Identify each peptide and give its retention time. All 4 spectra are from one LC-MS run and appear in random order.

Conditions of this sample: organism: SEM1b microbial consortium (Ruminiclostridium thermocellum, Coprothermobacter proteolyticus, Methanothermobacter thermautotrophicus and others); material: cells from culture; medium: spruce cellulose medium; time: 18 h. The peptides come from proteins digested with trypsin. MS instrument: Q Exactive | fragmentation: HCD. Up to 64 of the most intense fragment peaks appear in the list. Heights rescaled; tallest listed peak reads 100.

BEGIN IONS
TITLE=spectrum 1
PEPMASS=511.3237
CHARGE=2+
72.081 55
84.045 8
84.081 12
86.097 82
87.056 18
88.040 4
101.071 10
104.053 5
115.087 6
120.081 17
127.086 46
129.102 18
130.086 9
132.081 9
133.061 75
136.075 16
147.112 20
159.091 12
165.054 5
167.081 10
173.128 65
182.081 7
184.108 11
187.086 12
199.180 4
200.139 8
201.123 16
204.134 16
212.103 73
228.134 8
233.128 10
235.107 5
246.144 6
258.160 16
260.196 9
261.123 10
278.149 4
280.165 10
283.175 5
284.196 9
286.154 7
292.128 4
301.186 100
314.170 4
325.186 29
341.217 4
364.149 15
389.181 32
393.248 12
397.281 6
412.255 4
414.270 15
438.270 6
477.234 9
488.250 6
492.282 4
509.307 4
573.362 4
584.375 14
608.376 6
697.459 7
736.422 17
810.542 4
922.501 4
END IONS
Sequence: PNLLAVLPGK (confident)
Marked peaks: 72.08 V immonium, 84.08 K-NH3 immonium, 86.10 L/I immonium, 87.06 N immonium, 129.10 y1-H2O, 130.09 y1-NH3, 147.11 y1, 184.11 a2, 200.14 NL-CO internal, 204.13 y2, 212.10 b2, 228.13 NL internal, 283.18 y3-H2O, 284.20 LAV internal, 301.19 y3, 325.19 b3, 341.22 NLL internal, 397.28 LLAV internal, 412.26 NLLA internal, 414.27 y4, 438.27 b4, 492.28 b5-NH3, 509.31 b5, 584.38 y6, 608.38 b6, 697.46 y7, 810.54 y8
Elution time: 27.5 minutes

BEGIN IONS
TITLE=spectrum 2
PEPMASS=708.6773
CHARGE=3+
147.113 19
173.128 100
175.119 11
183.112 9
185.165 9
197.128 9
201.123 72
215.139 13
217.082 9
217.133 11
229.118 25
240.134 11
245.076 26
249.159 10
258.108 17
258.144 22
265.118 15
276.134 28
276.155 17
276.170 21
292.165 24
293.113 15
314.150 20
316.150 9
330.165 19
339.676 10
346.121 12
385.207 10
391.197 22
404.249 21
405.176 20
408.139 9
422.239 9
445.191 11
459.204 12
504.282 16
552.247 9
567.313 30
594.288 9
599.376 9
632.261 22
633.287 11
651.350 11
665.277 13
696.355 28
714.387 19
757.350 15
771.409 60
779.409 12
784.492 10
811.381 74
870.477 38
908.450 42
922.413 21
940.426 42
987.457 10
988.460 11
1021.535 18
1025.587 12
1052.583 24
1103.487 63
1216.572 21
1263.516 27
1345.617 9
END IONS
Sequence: FKDIFQEIYEN[Deamidated]EYKEK (confident)
Marked peaks: 147.11 y1, 258.14 y2-H2O, 276.16 y2, 276.17 b2, 339.68 y5-H2O++, 391.20 b3, 404.25 y3, 405.18 FQE internal, 408.14 YEN[Deamidated] internal, 504.28 b4, 552.25 y8++, 567.31 y4, 651.35 b5, 696.36 y5, 779.41 b6, 811.38 y6, 908.45 b7, 922.41 y7-H2O, 940.43 y7, 1021.54 b8, 1103.49 y8, 1216.57 y9, 1345.62 y10
Elution time: 24.8 minutes

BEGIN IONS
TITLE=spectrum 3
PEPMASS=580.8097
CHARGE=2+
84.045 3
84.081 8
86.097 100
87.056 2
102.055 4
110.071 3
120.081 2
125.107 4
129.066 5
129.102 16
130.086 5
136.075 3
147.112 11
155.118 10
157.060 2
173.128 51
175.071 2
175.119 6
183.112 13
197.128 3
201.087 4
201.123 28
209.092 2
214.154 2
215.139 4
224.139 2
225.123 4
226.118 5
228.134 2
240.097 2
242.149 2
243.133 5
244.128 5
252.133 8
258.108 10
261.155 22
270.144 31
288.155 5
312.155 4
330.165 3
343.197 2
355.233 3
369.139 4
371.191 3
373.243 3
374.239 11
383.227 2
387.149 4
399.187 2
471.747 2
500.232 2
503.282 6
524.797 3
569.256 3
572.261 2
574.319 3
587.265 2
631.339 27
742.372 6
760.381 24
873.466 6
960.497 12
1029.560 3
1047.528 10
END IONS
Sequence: LSSLEGAQ[Deamidated]INK (confident)
Marked peaks: 84.05 E-H2O immonium, 84.08 K-NH3 immonium, 86.10 L/I immonium, 87.06 N immonium, 102.06 E immonium, 129.07 GA internal, 129.10 y1-H2O, 130.09 y1-NH3, 147.11 y1, 157.06 SS-H2O internal, 173.13 a2, 175.07 SS internal, 183.11 b2-H2O, 201.09 AQ[Deamidated] internal, 201.12 b2, 215.14 LE-CO internal, 225.12 LE-H2O internal, 228.13 IN internal, 240.10 EGA-H2O internal, 243.13 LE internal, 244.13 y2-NH3, 258.11 EGA internal, 261.16 y2, 270.14 b3-H2O, 288.16 b3, 312.16 SLE-H2O internal, 330.17 SLE internal, 371.19 LEGA internal, 374.24 y3, 383.23 b4-H2O, 387.15 EGAQ[Deamidated] internal, 471.75 y9-H2O++, 503.28 y4, 574.32 y5, 631.34 y6, 742.37 y7-H2O, 760.38 y7, 873.47 y8, 960.50 y9, 1047.53 y10
Elution time: 13.8 minutes

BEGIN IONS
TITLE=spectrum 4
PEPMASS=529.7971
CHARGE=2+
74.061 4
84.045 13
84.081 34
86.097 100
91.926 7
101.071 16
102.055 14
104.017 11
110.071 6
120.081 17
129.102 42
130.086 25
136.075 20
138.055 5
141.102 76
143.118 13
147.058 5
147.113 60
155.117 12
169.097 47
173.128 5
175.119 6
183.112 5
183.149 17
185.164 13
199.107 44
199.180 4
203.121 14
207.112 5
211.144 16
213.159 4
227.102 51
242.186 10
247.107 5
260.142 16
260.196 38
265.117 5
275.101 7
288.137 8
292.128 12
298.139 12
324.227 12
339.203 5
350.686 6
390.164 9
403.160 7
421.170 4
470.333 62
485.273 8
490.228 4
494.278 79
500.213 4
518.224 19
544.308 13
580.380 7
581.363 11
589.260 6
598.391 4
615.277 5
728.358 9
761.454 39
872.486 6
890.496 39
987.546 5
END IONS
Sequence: APEYQPILK (confident)
Marked peaks: 84.05 E-H2O immonium, 84.08 K-NH3 immonium, 86.10 L/I immonium, 101.07 Q immonium, 102.06 E immonium, 129.10 y1-H2O, 130.09 y1-NH3, 136.08 Y immonium, 141.10 a2, 147.11 y1, 169.10 b2, 183.15 PI-CO internal, 199.11 PE-CO internal, 211.14 PI internal, 227.10 PE internal, 242.19 y2-H2O, 260.20 y2, 292.13 YQ internal, 298.14 b3, 324.23 PIL internal, 339.20 QPI internal, 390.16 PEY internal, 403.16 EYQ-H2O internal, 421.17 EYQ internal, 470.33 y4, 485.27 y8-H2O++, 494.28 y8++, 518.22 PEYQ internal, 581.36 y5-NH3, 589.26 b5, 598.39 y5, 615.28 PEYQP internal, 728.36 PEYQPI internal, 761.45 y6, 872.49 y7-H2O, 890.50 y7, 987.55 y8
Elution time: 16.2 minutes